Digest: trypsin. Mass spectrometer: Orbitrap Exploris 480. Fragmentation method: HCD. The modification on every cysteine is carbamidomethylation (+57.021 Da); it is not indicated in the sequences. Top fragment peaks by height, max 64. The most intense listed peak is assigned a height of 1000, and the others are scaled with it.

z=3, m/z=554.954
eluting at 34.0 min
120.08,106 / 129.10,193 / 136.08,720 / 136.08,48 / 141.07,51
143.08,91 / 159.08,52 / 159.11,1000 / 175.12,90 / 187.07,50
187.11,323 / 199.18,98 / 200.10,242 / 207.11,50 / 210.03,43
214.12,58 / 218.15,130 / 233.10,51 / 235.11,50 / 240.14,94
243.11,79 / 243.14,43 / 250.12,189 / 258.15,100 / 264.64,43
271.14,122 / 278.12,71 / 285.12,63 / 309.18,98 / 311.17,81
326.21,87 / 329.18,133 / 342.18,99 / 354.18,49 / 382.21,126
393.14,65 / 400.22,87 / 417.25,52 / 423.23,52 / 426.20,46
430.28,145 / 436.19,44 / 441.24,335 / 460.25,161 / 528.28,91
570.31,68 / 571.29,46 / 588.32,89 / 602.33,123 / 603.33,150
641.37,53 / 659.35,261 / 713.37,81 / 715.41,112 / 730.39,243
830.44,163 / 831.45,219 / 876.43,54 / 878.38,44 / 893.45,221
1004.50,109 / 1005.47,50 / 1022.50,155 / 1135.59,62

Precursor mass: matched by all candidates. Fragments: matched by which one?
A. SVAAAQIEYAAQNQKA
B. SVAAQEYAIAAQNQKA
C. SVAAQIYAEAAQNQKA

A
The number of matched b and y ions is 14 for A, 9 for B and 9 for C.

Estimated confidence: near certain
Ions assigned:
| m/z | ion |
|---|---|
| 136.08 | immonium Y |
| 143.08 | AA internal |
| 159.11 | a2 |
| 187.11 | b2 |
| 200.10 | AQ internal |
| 207.11 | YA-CO internal |
| 214.12 | AAA internal |
| 218.15 | y2 |
| 235.11 | YA internal |
| 240.14 | b3-H2O |
| 243.11 | QN internal |
| 243.14 | IE internal |
| 258.15 | b3 |
| 271.14 | AAQ internal |
| 311.17 | b4-H2O |
| 329.18 | b4 |
| 342.18 | AAAQ internal |
| 382.21 | b5-H2O |
| 400.22 | b5 |
| 460.25 | y4 |
| 528.28 | b6 |
| 571.29 | y5-NH3 |
| 588.32 | y5 |
| 641.37 | b7 |
| 659.35 | y6 |
| 713.37 | y7-NH3 |
| 730.39 | y7 |
| 876.43 | y8-NH3 |
| 893.45 | y8 |
| 1005.47 | y9-NH3 |
| 1022.50 | y9 |
| 1135.59 | y10 |